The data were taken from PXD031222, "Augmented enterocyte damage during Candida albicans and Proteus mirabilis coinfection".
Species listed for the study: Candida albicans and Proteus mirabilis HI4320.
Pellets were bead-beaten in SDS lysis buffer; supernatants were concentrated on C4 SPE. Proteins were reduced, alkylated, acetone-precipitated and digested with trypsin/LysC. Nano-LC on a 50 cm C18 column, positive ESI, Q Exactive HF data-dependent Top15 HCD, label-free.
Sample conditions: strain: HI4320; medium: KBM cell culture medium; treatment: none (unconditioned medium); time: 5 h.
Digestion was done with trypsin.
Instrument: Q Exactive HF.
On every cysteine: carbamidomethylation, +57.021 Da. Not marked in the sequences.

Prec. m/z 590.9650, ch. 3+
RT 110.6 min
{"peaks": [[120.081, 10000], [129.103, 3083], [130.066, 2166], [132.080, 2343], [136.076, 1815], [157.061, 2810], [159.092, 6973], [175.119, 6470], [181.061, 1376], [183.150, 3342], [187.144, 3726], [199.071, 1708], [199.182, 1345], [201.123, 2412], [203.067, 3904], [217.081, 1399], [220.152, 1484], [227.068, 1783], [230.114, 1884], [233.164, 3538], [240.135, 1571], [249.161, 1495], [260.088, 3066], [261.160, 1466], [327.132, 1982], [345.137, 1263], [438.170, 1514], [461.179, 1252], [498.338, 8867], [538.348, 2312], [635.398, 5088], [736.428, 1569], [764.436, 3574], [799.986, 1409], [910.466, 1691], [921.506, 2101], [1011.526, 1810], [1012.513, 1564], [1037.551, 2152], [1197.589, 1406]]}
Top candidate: EDTQFISWEHPIIR (90%)
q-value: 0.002 | Species: Proteus mirabilis | Residues whose order the peaks leave open: E1-I6, S7-W8, P11-I13
Ion assignments: 120.081 F immonium, 159.092 W immonium, 175.119 y1, 201.123 internal IS, 217.081 a2, 227.068 b2-H2O, 230.114 internal TQ, 233.164 internal FI-CO, 261.160 internal FI, 327.132 internal DTQ-H2O, 345.137 internal DTQ, 498.338 y4, 635.398 y5, 764.436 y6, 1037.551 y8